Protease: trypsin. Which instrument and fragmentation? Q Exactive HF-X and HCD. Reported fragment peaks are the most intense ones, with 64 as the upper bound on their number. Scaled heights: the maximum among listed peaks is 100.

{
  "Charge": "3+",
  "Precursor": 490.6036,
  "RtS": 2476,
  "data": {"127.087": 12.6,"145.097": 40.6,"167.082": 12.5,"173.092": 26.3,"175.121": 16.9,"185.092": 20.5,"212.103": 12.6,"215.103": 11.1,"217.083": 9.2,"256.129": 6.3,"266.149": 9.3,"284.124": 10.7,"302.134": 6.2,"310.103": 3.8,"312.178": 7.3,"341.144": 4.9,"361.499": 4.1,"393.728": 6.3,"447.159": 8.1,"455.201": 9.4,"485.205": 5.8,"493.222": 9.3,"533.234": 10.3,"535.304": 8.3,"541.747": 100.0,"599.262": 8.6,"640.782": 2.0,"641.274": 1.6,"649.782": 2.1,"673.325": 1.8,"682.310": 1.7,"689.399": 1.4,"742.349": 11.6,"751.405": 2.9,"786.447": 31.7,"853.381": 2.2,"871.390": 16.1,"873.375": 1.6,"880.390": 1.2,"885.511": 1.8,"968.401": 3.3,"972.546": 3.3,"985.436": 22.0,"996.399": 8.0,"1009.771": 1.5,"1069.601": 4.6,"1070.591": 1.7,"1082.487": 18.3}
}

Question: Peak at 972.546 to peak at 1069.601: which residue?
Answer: The separation is 97.055, consistent with proline (P) at residue mass 97.053.

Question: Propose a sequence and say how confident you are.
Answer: VDSVPSVPLASKDR
Match confidence: 99%

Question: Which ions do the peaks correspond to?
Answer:
| m/z | ion |
|---|---|
| 175.12 | y(1) |
| 215.10 | b(2) |
| 284.12 | b(3)-H2O |
| 302.13 | b(3) |
| 393.73 | y(7)++ |
| 535.30 | y(10)++ |
| 689.40 | y(6) |
| 786.45 | y(7) |
| 885.51 | y(8) |
| 972.55 | y(9) |
| 1069.60 | y(10) |

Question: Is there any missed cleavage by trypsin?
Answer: 1, on the C-terminal side of K12.